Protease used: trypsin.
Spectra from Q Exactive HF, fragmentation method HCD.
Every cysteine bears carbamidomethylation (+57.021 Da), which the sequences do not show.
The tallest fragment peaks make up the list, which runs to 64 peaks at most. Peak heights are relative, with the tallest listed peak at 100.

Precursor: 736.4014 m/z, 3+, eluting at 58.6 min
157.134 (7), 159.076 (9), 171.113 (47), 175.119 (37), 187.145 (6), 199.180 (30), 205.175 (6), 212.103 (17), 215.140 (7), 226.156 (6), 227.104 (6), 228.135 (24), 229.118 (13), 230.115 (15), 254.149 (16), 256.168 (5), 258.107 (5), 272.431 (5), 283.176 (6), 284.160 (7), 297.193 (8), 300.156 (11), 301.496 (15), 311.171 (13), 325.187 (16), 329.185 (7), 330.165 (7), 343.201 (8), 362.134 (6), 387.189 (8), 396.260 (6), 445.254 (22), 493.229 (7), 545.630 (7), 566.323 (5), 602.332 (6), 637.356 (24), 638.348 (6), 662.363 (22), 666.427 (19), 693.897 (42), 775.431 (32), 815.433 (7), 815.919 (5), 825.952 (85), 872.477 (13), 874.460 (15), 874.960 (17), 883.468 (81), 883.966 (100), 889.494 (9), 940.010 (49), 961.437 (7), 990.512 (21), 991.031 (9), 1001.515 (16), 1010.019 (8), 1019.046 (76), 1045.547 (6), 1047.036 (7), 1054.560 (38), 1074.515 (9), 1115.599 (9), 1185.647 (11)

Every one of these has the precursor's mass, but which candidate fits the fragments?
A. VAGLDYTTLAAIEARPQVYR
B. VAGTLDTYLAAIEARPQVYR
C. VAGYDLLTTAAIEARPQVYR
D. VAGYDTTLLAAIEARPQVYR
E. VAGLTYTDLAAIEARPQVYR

Answer: B, VAGTLDTYLAAIEARPQVYR. Matched ions (b and y): 12 for A, 16 for B, 11 for C, 12 for D and 13 for E.

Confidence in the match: 0.99
Fragment annotation:
* 159.076 = int. GT
* 171.113 = b2+
* 175.119 = y1+
* 187.145 = int. TL-CO
* 212.103 = int. AGT-H2O
* 215.140 = int. TL
* 228.135 = b3+
* 229.118 = int. LD
* 230.115 = int. AGT
* 256.168 = int. LAA
* 311.171 = b4-H2O+
* 325.187 = int. PQV
* 329.185 = b4+
* 330.165 = int. TLD
* 387.189 = int. GTLD
* 445.254 = y7++
* 493.229 = int. LDTY
* 566.323 = y9++
* 637.356 = y11++
* 662.363 = y5+
* 693.897 = y12++
* 775.431 = y13++
* 825.952 = y14++
* 872.477 = y7-NH3+
* 874.460 = y15-H2O++
* 874.960 = y15-NH3++
* 883.468 = y15++
* 883.966 = y15++ isotope
* 889.494 = y7+
* 940.010 = y16++
* 1001.515 = y8-NH3+
* 1019.046 = y18++
* 1045.547 = y19-H2O++
* 1054.560 = y19++
* 1185.647 = y10-NH3+